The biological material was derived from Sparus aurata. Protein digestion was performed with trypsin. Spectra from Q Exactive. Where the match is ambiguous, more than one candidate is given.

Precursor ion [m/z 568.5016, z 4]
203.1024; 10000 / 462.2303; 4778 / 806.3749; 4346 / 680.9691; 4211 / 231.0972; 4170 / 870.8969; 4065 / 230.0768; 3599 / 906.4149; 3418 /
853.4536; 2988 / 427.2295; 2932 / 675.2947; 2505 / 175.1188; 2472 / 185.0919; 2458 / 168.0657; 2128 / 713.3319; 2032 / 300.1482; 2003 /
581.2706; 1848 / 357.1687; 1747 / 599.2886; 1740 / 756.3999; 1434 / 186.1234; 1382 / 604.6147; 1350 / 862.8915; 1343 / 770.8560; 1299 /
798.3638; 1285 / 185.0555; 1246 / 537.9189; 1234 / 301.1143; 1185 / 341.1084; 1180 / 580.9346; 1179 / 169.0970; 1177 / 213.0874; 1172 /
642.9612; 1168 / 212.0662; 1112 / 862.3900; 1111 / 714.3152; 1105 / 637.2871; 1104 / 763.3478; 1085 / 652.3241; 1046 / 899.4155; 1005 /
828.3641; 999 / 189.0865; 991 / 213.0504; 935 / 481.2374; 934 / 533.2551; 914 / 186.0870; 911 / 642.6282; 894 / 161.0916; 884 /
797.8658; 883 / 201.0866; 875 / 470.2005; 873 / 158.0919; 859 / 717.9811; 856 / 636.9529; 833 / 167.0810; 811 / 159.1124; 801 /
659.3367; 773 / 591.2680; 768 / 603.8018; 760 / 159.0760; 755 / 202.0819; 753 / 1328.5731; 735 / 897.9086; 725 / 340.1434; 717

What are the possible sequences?
TEDNAEAIREGEQDNHGTER (0.99)

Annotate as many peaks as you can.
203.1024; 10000 a2 / 462.2303; 4778 y4 / 806.3749; 4346 y14^2+ / 680.9691; 4211 y18^3+ / 231.0972; 4170 b2 / 870.8969; 4065 y15^2+ / 230.0768; 3599 int. DN / 906.4149; 3418 y16^2+ /
853.4536; 2988 ? / 427.2295; 2932 ? / 675.2947; 2505 ? / 175.1188; 2472 y1 / 185.0919; 2458 ? / 168.0657; 2128 ? / 713.3319; 2032 y6 / 300.1482; 2003 y5^2+ /
581.2706; 1848 y15^3+ iso1 / 357.1687; 1747 y6^2+ / 599.2886; 1740 y5 / 756.3999; 1434 ? / 186.1234; 1382 ? / 604.6147; 1350 y16^3+ / 862.8915; 1343 y15-NH3^2+ iso1 / 770.8560; 1299 y13^2+ /
798.3638; 1285 y14-NH3^2+ iso1 / 185.0555; 1246 ? / 537.9189; 1234 y14^3+ / 301.1143; 1185 int. DNA / 341.1084; 1180 ? / 580.9346; 1179 y15^3+ / 169.0970; 1177 ? / 213.0874; 1172 b2-H2O /
642.9612; 1168 y17^3+ iso1 / 212.0662; 1112 ? / 862.3900; 1111 y15-NH3^2+ / 714.3152; 1105 y12^2+ / 637.2871; 1104 ? / 763.3478; 1085 ? / 652.3241; 1046 ? / 899.4155; 1005 ? /
828.3641; 999 y7 / 189.0865; 991 ? / 213.0504; 935 ? / 481.2374; 934 ? / 533.2551; 914 ? / 186.0870; 911 int. NA / 642.6282; 894 y17^3+ / 161.0916; 884 ? /
797.8658; 883 y14-NH3^2+ / 201.0866; 875 int. AE / 470.2005; 873 y8-NH3^2+ / 158.0919; 859 y1-NH3 / 717.9811; 856 ? / 636.9529; 833 ? / 167.0810; 811 ? / 159.1124; 801 ? /
659.3367; 773 ? / 591.2680; 768 ? / 603.8018; 760 ? / 159.0760; 755 int. GT / 202.0819; 753 int. DN-CO / 1328.5731; 735 ? / 897.9086; 725 y16-NH3^2+ / 340.1434; 717 ?